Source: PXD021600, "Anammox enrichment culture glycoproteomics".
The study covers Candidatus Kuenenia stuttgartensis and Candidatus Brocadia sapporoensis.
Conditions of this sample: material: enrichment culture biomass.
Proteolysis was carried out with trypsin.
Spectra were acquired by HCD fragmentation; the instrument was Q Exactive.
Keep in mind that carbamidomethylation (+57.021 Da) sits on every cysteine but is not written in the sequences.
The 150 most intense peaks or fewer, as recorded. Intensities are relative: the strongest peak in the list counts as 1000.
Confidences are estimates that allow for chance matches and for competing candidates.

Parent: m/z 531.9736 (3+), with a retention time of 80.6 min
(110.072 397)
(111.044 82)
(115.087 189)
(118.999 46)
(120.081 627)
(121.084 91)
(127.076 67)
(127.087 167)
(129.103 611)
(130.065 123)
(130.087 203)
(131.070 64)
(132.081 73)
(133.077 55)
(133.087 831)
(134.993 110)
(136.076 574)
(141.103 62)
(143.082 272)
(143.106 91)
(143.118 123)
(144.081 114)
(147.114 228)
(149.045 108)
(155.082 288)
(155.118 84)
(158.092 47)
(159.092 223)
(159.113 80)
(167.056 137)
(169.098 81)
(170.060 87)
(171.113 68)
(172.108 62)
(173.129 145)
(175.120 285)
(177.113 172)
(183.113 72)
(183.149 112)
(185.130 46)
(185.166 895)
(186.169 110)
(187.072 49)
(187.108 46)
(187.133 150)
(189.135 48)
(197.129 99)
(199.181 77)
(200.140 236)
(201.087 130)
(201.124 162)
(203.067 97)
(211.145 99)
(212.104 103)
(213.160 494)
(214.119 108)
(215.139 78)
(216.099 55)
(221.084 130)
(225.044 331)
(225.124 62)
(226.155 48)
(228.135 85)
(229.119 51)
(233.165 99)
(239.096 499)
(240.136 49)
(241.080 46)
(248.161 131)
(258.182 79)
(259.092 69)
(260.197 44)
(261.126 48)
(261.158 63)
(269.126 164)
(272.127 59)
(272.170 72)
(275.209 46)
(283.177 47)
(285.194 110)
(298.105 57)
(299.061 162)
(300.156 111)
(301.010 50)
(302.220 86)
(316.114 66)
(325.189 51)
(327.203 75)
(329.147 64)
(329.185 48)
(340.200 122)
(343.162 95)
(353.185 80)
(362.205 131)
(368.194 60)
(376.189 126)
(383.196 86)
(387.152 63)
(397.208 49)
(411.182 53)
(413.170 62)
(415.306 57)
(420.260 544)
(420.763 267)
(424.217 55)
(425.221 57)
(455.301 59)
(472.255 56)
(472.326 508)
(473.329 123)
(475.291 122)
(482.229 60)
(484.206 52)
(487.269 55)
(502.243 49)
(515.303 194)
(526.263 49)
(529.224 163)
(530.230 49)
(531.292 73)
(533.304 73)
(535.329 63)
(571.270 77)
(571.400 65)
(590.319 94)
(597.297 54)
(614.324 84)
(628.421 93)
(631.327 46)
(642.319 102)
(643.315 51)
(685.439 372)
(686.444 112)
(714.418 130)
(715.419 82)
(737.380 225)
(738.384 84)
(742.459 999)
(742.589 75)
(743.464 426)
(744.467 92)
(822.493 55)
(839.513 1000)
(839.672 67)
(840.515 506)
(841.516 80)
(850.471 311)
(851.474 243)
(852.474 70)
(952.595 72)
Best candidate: AAAEEGILPGGGVGLIR[Methyl]
Confidence in the match: fair
Neutral mass: 1592.899 Da
Explained peaks:
| m/z | ion |
|---|---|
| 189.135 | y1 |
| 302.220 | y2 |
| 415.306 | y3 |
| 472.326 | y4 |
| 571.400 | y5 |
| 628.421 | y6 |
| 685.439 | y7 |
| 742.459 | y8 |
| 839.513 | y9 |
| 420.260 | y9²⁺ |
| 952.595 | y10 |
| 143.082 | b2 |
| 214.119 | b3 |
| 343.162 | b4 |
| 529.224 | b6 |
| 642.319 | b7 |
| 172.108 | y1-NH3 |
| 285.194 | y2-NH3 |
| 455.301 | y4-NH3 |
| 822.493 | y9-NH3 |
| 737.380 | b8-H2O |
| 115.087 | a2 |
| 212.104 | internal-PGG |
| 269.126 | internal-PGGG |
| 272.127 | internal-AAE |
| 298.105 | internal-EEG-H2O |
| 300.156 | internal-EGI |
| 316.114 | internal-EEG |
| 325.189 | internal-LPGG |
| 327.203 | internal-GVGL |
| 368.194 | internal-PGGGV |
| 387.152 | internal-AEEG |
| 420.763 | y9²⁺+i |
| 473.329 | y4+i |
| 530.230 | b6+i |
| 686.444 | y7+i |
| 738.384 | b8-H2O+i |
| 743.464 | y8+i |
| 744.467 | y8+2i |
| 840.515 | y9+i |
| 841.516 | y9+2i |